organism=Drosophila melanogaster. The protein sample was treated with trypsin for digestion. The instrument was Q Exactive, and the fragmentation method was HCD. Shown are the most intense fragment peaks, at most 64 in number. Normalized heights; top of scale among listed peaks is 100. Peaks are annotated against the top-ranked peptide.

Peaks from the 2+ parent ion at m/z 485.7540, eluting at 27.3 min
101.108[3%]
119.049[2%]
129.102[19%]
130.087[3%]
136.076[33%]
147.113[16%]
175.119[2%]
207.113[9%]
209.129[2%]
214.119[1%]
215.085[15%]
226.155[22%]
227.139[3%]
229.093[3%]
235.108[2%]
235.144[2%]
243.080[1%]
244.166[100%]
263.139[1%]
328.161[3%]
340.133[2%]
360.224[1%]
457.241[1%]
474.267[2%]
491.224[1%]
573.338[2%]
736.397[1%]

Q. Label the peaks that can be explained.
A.
- y1, 147.11
- y3, 360.22
- y4, 474.27
- y5, 573.34
- y6, 736.40
- b2, 235.11
- y1-18, 129.10
- y1-17, 130.09
- y4-17, 457.24
- a2, 207.11
- VNN internal, 328.16
- YVNN internal, 491.22
- imm(K), 101.11
- imm(Y), 136.08

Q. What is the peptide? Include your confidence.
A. YAYVNNVK
Confidence in the match: 99%
Not ruled out: none

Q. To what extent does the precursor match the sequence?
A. The error is +1.5 ppm relative to the theoretical m/z of 485.7533.

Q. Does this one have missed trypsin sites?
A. No.

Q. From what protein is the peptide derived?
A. GH21475p (Spn77Bc, Q9VPH9), residues 242 to 249; number of other genes with the same peptide: 2.

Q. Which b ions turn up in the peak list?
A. b2.